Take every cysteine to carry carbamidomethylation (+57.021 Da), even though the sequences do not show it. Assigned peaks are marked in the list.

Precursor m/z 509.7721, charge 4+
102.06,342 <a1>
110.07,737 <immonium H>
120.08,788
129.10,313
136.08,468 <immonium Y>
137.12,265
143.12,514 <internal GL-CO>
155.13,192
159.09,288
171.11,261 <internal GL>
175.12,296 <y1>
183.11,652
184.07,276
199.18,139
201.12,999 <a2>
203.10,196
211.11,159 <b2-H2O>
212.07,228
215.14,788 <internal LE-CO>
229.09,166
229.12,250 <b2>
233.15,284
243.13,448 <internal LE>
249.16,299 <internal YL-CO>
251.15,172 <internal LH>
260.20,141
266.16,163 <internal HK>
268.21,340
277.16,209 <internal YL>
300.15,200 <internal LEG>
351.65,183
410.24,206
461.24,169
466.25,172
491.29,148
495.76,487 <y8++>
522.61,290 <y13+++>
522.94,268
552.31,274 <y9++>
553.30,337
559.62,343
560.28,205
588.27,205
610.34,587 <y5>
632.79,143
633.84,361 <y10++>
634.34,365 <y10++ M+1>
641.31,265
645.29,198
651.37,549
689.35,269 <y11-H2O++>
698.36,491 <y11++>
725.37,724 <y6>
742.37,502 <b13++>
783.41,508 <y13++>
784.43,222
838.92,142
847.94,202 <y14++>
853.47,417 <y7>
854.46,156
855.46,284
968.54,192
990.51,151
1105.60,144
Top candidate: EVLEGLEYLHKN[Deamidated]GQIHR
Certainty: very high
Next best: none close
Modifications: deamidation on N12; Chemical formula: C90H142N26O28; Calculated mass: 2035.0487 Da; Precursor error: +5.2 ppm; Intensity explained: 57%; Source protein: Serine/threonine-protein kinase OSR1 (OXSR1, O95747); Position in protein: 129-145; Organism: Homo sapiens; Observed mass: 2035.059 Da; Residues the ladder does not order: E1-V2, G5-L6, Q14-H16

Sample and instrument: The analysed material came from Homo sapiens. The sample: material: prostate tissue, FFPE radical prostatectomy; extract: whole cell protein extract, FASP digest; method: super-SILAC spike-in, SAX fractionation, Q Exactive. Enzyme used for proteolysis: trypsin. The spectra were recorded with HCD fragmentation.